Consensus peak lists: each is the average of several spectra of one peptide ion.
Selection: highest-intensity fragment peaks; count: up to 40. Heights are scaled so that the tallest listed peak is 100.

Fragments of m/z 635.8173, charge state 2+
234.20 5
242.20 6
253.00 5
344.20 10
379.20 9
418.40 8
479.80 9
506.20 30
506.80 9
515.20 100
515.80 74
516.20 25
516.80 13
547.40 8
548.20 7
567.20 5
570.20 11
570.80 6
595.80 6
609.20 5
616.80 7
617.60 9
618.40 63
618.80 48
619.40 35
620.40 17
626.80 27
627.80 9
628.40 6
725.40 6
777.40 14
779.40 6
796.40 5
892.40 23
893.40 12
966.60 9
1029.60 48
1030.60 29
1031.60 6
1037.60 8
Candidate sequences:
1. LQHDTEELASK (prob. 99%)
PTMs: none; Elemental formula: C53H87N15O21; Monoisotopic mass: 1269.6201 Da
Assigned peaks: {"234.20": "y2", "418.40": "y4", "547.40": "y5", "777.40": "y7", "892.40": "y8", "1029.60": "y9", "515.20": "y9++", "242.20": "b2", "379.20": "b3", "966.60": "b8", "1037.60": "b9", "626.80": "precursor-H2O++", "893.40": "y8 iso1", "1030.60": "y9 iso1"}

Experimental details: Source species: Danio rerio. Fragmentation: CID. Low-resolution MS/MS; allow 0.5 m/z on fragment masses.